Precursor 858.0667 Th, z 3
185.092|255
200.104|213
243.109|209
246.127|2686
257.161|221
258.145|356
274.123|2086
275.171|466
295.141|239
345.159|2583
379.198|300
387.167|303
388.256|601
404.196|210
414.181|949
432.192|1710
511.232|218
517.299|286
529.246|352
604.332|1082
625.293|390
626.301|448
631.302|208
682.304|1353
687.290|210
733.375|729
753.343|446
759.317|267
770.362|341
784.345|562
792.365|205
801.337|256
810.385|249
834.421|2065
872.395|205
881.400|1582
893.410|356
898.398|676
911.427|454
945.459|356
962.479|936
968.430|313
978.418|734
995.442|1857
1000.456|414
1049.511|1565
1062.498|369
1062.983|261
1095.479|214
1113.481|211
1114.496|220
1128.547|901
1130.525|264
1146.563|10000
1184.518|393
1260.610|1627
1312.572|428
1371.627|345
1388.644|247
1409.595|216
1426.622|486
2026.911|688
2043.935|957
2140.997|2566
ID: C(+57.02)LASPPPSTSDAQNPSQTESELQK [very high, 99%]
Mods: carbamidomethylation on C1 | Explained intensity: 79% | Backbone bonds with an ion: 19 of 23 | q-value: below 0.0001 | Source protein: Mediator of RNA polymerase II transcription subunit 11 (MED11, A0A8S8ZY85) | Precursor neutral mass: 2571.178 Da | Order not shown by the fragments: C1-L2, P7-S8, S10-D11, Q23-K24
Explained peaks:
* 1146.563 = y10
* 246.127 = a2
* 345.159 = b3
* 2140.997 = y20
* 274.123 = b2
* 834.421 = y7
* 432.192 = b4
* 1260.610 = y11
* 1049.511 = y9
* 604.332 = y5
* 2043.935 = y19
* 414.181 = b4-H2O
* 962.479 = y8
* 1128.547 = y10-H2O
* 733.375 = y6
* 2026.911 = y19-NH3
* 388.256 = y3
* 1426.622 = b14
* 275.171 = y2
* 911.427 = b9
* 626.301 = b6
* 1312.572 = b13
* 1184.518 = b12
* 1062.498 = y20-NH3++
* 258.145 = y2-NH3
* 893.410 = b9-H2O
* 945.459 = y8-NH3
* 529.246 = b5
* 1371.627 = y12-NH3
* 379.198 = internal SPPP
* 517.299 = y4
* 185.092 = internal SP
* 810.385 = b8
* 1388.644 = y12
* 257.161 = y2-H2O
* 511.232 = b5-H2O
* 1409.595 = b14-NH3
* 1095.479 = b11-H2O
* 200.104 = internal AQ
* 1113.481 = b11
* 404.196 = a4
* 243.109 = internal QN
* 792.365 = b8-H2O

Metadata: Sample origin: Sordaria macrospora. The peptides come from proteins digested with trypsin.